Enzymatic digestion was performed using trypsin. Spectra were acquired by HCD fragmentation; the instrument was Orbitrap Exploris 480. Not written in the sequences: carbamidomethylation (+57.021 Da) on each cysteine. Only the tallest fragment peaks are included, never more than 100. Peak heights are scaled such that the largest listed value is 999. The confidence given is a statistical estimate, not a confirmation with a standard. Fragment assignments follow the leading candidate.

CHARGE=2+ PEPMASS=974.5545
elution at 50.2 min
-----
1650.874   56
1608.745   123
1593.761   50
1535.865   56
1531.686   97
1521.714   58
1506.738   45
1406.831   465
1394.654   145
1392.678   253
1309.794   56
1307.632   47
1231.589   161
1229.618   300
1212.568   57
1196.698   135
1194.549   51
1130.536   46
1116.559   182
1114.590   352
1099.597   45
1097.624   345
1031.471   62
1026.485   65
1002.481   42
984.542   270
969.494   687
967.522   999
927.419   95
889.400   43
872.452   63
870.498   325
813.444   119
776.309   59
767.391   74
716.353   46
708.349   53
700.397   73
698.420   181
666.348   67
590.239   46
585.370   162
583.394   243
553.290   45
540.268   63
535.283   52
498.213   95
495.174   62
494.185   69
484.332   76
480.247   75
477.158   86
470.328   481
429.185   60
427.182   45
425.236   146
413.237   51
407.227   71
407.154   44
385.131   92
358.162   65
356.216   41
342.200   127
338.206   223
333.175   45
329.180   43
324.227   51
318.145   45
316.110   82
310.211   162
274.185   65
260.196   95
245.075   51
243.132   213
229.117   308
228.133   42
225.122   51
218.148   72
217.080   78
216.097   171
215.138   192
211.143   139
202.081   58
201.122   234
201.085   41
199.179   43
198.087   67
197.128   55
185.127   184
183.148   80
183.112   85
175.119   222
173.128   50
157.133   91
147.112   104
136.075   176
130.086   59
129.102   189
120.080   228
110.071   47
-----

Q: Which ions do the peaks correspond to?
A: 157.133 is a2 | 175.119 is y1 | 185.127 is b2 | 274.185 is y2 | 310.211 is internal-PLV | 342.200 is internal-LLD | 358.162 is internal-LDE | 413.237 is b4 | 698.420 is y6-H2O | 870.498 is y8 | 967.522 is y9-NH3 | 984.542 is y9 | 1097.624 is y10 | 1196.698 is y11 | 1309.794 is y12 | 1406.831 is y13 | 1535.865 is y14 | 1650.874 is y15

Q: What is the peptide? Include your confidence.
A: ALLDEPLVINPGETVLVR [almost certain]
Probably mixed in: GVLGYTEDDVVSTDFNGEVCTSVFDAK (3+), giving 147.112 is y1 | 218.148 is y2 | 333.175 is y3 | 767.391 is y7 | 927.419 is y8 | 1026.485 is y9